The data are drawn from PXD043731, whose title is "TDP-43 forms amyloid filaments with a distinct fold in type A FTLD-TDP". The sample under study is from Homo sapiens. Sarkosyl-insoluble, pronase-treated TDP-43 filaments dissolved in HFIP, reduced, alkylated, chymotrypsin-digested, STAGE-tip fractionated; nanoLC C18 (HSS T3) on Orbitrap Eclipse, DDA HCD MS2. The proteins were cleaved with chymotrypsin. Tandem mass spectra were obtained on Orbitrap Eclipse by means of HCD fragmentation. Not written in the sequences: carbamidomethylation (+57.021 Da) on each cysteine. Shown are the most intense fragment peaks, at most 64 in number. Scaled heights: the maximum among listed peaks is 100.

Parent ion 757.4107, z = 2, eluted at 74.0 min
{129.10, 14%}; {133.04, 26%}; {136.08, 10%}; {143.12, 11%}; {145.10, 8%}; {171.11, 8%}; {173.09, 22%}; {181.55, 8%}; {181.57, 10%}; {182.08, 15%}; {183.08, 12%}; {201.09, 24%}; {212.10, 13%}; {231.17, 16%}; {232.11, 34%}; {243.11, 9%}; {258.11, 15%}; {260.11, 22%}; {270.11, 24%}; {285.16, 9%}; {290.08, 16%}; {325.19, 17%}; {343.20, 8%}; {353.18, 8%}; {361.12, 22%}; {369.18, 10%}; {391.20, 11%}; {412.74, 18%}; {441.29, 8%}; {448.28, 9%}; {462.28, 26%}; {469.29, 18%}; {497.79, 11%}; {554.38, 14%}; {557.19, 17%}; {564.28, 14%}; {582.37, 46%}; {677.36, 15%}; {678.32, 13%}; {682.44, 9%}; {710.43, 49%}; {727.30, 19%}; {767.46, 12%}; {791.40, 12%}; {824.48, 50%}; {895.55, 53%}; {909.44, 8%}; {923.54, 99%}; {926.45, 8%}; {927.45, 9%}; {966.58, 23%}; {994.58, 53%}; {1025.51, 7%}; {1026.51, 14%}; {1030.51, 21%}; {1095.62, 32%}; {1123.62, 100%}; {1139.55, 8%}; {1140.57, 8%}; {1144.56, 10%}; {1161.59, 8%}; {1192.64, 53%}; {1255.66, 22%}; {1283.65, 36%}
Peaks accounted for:
- 133.04: immonium C(cam)
- 143.12: internal VA-28
- 171.11: internal VA
- 173.09: internal AE-28
- 183.08: internal AE-18
- 201.09: internal AE
- 231.17: y2
- 232.11: internal CV-28
- 243.11: internal QGG
- 260.11: internal CV
- 285.16: internal GGVA
- 290.08: internal EC
- 361.12: internal AEC
- 391.20: y3
- 412.74: b8^2
- 441.29: a4
- 462.28: b9^2
- 469.29: b4
- 497.79: b10^2
- 554.38: a5
- 582.37: b5
- 682.44: a6
- 710.43: b6
- 767.46: b7
- 824.48: b8
- 895.55: a9
- 923.54: b9
- 966.58: a10
- 994.58: b10
- 1095.62: a11
- 1123.62: b11
- 1255.66: a12
- 1283.65: b12
Proposed peptide: ARQLIQGGVAECVL (confident)
Chemical formula: C64H112N20O20S | Error: -0.9 ppm | Matched intensity: 69% | Bonds covered: 9 of 13 | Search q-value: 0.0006 | Protein match: Sterol carrier protein 2 (SCP2, P22307) | Position in protein: 104-117 | Organism: Homo sapiens | Order not shown by the fragments: A1-L4, V13-L14